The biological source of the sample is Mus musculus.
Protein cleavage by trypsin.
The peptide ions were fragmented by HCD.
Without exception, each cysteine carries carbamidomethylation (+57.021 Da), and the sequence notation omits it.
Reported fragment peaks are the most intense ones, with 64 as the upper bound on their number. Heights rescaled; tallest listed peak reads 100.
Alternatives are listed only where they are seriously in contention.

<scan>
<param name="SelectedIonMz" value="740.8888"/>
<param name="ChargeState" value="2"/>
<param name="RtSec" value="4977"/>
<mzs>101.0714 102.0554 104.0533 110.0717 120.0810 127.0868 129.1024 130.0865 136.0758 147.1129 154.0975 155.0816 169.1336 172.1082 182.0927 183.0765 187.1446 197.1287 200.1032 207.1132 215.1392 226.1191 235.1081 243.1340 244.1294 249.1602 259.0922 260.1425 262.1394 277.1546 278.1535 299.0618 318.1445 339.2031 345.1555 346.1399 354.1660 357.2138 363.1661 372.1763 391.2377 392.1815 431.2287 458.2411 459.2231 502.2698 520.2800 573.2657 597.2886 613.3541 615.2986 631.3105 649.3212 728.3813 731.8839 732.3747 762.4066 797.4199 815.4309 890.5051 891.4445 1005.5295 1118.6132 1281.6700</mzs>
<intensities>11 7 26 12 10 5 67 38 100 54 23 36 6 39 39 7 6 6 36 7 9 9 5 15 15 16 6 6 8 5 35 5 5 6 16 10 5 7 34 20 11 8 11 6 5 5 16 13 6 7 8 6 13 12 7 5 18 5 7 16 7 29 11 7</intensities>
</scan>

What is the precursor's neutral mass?
A neutral mass of 1479.763 Da follows from (m/z − 1.00728) × 2.

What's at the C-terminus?
The residue is lysine (K).

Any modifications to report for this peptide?
Negative.

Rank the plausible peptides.
QAYIDKLEELMK, probability 99%

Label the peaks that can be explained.
136.0758 immonium Y, 129.1024 y1-H2O, 147.1129 y1, 172.1082 a2, 182.0927 b2-H2O, 130.0865 y1-NH3, 200.1032 b2, 278.1535 y2, 363.1661 b3, 1005.5295 y8, 104.0533 immonium M, 372.1763 internal LEE, 762.4066 y6, 890.5051 y7, 249.1602 internal YI-CO, 520.2800 y4, 345.1555 b3-H2O, 244.1294 internal DK, 243.1340 internal LE, 649.3212 y5, 573.2657 b5-H2O, 101.0714 a1, 391.2377 y3, 1118.6132 y9, 346.1399 b3-NH3, 215.1392 internal LE-CO, 392.1815 internal YID, 731.8839 p-H2O^2, 815.4309 b7-NH3, 183.0765 b2-NH3, 1281.6700 y10, 102.0554 immonium E, 207.1132 internal AY-CO, 357.2138 internal IDK, 458.2411 b4-H2O, 259.0922 internal EE, 631.3105 y5-H2O, 260.1425 y2-H2O, 732.3747 p-NH3^2, 354.1660 internal LEE-H2O, 459.2231 b4-NH3, 277.1546 internal YI, 502.2698 y4-H2O, 235.1081 internal AY

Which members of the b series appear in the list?
b2 and b3.

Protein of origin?
Heat shock protein 105 kDa (Hsph1, Q61699), residues 687 to 698.